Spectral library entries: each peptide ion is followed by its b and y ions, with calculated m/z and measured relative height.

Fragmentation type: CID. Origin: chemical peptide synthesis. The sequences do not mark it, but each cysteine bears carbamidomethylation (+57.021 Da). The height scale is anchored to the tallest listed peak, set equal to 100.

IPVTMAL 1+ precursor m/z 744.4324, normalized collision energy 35
310.21 (9)(b3) 334.18 (2)(y3)
411.26 (26)(b4) 435.23 (14)(y4)
534.30 (3)(y5) 542.30 (48)(b5)
613.34 (100)(b6) 631.35 (29)(y6)

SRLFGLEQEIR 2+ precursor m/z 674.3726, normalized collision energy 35
244.14 (12)(b2) 288.20 (45)(y2)
357.22 (6)(b3) 402.22 (2)(b7²⁺)
417.25 (8)(y3) 422.73 (2)(y7²⁺)
466.25 (2)(b8²⁺) 504.29 (12)(b4)
530.77 (8)(b9²⁺) 545.30 (57)(y4)
552.81 (2)(y9²⁺) 561.31 (13)(b5)
587.32 (3)(b10²⁺) 630.86 (14)(y10²⁺)
787.43 (11)(y6) 803.44 (58)(b7)
844.45 (58)(y7) 931.50 (18)(b8)
991.52 (47)(y8) 1060.54 (100)(b9)
1104.60 (53)(y9) 1173.63 (42)(b10)

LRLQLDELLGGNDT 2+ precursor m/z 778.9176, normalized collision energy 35
270.19 (3)(b2) 349.14 (2)(y3)
383.28 (2)(b3) 406.16 (4)(y4)
463.18 (16)(y5) 491.29 (1)(b8²⁺)
511.34 (9)(b4) 547.83 (5)(b9²⁺)
576.26 (40)(y6) 604.85 (6)(b11²⁺)
624.42 (14)(b5) 661.88 (18)(b12²⁺)
689.35 (66)(y7) 719.39 (29)(b13²⁺)
722.38 (8)(y13²⁺) 739.45 (26)(b6)
818.39 (5)(y8) 868.49 (15)(b7)
933.42 (8)(y9) 981.57 (40)(b8)
1046.50 (8)(y10) 1094.66 (100)(b9)
1151.68 (18)(b10) 1174.56 (2)(y11)
1208.70 (7)(b11) 1287.64 (5)(y12)
1322.74 (3)(b12)

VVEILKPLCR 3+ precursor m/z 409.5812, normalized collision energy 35
199.14 (11)(b2) 273.15 (2)(y4²⁺)
328.19 (2)(b3) 337.19 (2)(y5²⁺)
341.73 (2)(b6²⁺) 393.74 (4)(y6²⁺)
450.28 (5)(y7²⁺) 514.80 (100)(y8²⁺)
545.29 (4)(y4) 554.35 (2)(b5)
564.33 (9)(y9²⁺)

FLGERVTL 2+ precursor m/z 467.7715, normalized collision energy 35
233.15 (49)(y2) 261.16 (27)(b2)
318.18 (2)(b3) 337.70 (7)(y6²⁺)
394.24 (8)(y7²⁺) 402.22 (11)(b7²⁺)
447.22 (2)(b4) 488.32 (2)(y4)
603.32 (1)(b5) 617.36 (3)(y5)
674.38 (100)(y6) 702.39 (7)(b6)
787.47 (3)(y7) 803.44 (6)(b7)

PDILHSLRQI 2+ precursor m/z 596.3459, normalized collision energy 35
213.09 (27)(b2) 260.16 (5)(y2)
326.17 (44)(b3) 377.22 (19)(y6²⁺)
416.26 (17)(y3) 433.76 (7)(y7²⁺)
439.26 (15)(b4) 466.77 (13)(b8²⁺)
490.31 (55)(y8²⁺) 529.35 (22)(y4)
530.80 (66)(b9²⁺) 547.82 (8)(y9²⁺)
576.31 (42)(b5) 616.38 (72)(y5)
663.35 (6)(b6) 753.44 (100)(y6)
776.43 (7)(b7) 866.52 (23)(y7)
932.53 (11)(b8) 979.60 (6)(y8)
1060.59 (2)(b9)

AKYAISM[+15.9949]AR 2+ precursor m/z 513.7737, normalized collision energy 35
200.14 (19)(b2) 246.16 (2)(y2)
317.68 (2)(b6²⁺) 363.20 (18)(b3)
391.20 (6)(b7²⁺) 393.19 (12)(y3)
414.21 (4)(y7²⁺) 426.72 (2)(b8²⁺)
434.24 (11)(b4) 478.26 (12)(y8²⁺)
480.22 (35)(y4) 547.32 (16)(b5)
593.31 (31)(y5) 634.36 (34)(b6)
664.34 (52)(y6) 781.39 (2)(b7)
827.41 (100)(y7) 852.43 (1)(b8)

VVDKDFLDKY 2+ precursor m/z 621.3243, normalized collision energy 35
182.08 (4)(y1) 199.14 (13)(b2)
279.15 (2)(b5²⁺) 310.18 (36)(y2)
314.17 (10)(b3) 343.18 (1)(y5²⁺)
409.23 (3)(b7²⁺) 425.20 (18)(y3)
442.27 (8)(b4) 464.74 (12)(y7²⁺)
466.74 (2)(b8²⁺) 522.26 (68)(y8²⁺)
530.79 (33)(b9²⁺) 538.29 (10)(y4)
557.29 (34)(b5) 571.79 (39)(y9²⁺)
685.36 (38)(y5) 704.36 (13)(b6)
800.38 (35)(y6) 817.45 (46)(b7)
928.48 (21)(y7) 932.47 (100)(b8)
1043.50 (74)(y8) 1060.57 (19)(b9)
1142.57 (5)(y9)

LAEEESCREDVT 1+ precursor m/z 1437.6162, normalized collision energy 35
866.37 (10)(y7) 975.42 (6)(b8)
995.41 (8)(y8) 1104.46 (5)(b9)
1124.45 (14)(y9) 1219.49 (100)(b10)
1253.49 (2)(y10) 1318.56 (20)(b11)
1324.53 (1)(y11)

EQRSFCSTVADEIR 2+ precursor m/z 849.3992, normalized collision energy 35
288.20 (15)(y2) 414.21 (2)(b3)
417.25 (22)(y3) 448.19 (1)(b7²⁺)
532.27 (3)(y4) 603.31 (5)(y5)
702.38 (3)(y6) 720.85 (4)(y12²⁺)
784.88 (100)(y13²⁺) 803.43 (7)(y7)
808.34 (2)(b6) 890.46 (6)(y8)
996.42 (1)(b8) 1050.49 (6)(y9)
1095.49 (4)(b9) 1166.53 (4)(b10)
1197.56 (4)(y10) 1281.55 (37)(b11)
1284.59 (10)(y11) 1410.60 (18)(b12)
1523.68 (4)(b13)